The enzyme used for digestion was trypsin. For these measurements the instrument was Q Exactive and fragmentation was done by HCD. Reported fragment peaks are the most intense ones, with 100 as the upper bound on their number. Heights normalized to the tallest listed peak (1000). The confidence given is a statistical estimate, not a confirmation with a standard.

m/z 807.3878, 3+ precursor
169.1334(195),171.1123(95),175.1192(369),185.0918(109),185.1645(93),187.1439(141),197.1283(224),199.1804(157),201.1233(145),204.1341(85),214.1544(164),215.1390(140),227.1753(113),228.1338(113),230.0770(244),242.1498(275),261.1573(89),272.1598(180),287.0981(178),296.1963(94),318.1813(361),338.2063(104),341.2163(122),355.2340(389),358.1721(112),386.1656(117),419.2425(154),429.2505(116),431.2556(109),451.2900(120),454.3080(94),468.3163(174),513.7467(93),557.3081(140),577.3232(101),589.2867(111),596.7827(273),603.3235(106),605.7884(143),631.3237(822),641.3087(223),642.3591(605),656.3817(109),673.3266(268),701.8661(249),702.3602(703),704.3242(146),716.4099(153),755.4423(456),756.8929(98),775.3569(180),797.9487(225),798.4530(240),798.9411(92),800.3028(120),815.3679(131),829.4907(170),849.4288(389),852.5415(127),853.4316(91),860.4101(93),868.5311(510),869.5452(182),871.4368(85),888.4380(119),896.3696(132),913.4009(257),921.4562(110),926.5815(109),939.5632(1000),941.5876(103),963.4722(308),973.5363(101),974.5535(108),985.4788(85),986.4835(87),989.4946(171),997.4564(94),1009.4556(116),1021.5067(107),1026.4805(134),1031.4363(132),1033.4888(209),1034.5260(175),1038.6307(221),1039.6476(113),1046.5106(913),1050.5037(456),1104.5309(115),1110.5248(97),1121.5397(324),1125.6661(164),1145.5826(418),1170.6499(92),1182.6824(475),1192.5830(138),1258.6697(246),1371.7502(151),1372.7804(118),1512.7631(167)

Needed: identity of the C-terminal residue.
That is arginine (R).

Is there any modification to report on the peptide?
No modifications to list.

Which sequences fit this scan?
NDGVNNADLITTAASNFAPDMIR, probability 99%

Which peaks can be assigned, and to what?
175.12: y1
230.08: b2
287.10: b3
358.17: a4
386.17: b4
419.24: y3
631.32: y5
702.36: y6
849.43: y7
896.37: b9-NH3
913.40: b9
963.47: y8
1009.46: b10-NH3
1026.48: b10
1050.50: y9
1121.54: y10
1192.58: y11
Likely interfering peptide: QLLLVGTLADAVEDR (2+, m/z 806.95): b2 242.15, b3 355.23, b4 468.32, y6 704.32, y7 775.36, y8 888.44, y9 989.49, y10 1046.51, y11 1145.58, y12 1258.67, y13 1371.75